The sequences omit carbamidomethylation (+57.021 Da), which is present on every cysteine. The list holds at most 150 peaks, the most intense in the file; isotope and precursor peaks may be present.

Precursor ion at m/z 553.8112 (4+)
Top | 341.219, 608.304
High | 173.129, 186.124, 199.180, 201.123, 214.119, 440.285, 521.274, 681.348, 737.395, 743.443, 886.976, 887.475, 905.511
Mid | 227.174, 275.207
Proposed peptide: IINVIGEPVDEKGPIFTDKK, 90%
Modifications: none
Calculated monoisotopic mass: 2211.2151 Da
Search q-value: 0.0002
Source protein: ATP synthase subunit beta (THAPS_41256, B5YP88)
Precursor neutral mass: 2211.216 Da
Order not fixed by the main ion series: I5-E7, P8-K12, G13-D18
Explained peaks: y2 = 275.207; y8 = 905.511; y13++ = 737.395; y16++ = 886.976; b2 = 227.174; b3 = 341.219; b4 = 440.285; a2 = 199.180; int(KG) = 186.124; int(NV) = 214.119; y16++ iso1 = 887.475

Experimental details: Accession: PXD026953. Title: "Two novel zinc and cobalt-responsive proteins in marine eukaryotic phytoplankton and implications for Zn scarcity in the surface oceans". Conditions of this sample: organism: Thalassiosira pseudonana; strain: CCMP1335; material: whole cells; treatment: zinc added (no cobalt); time: log phase; medium: EDTA-buffered trace metal seawater medium. Digestion enzyme: trypsin. The data come from Q Exactive.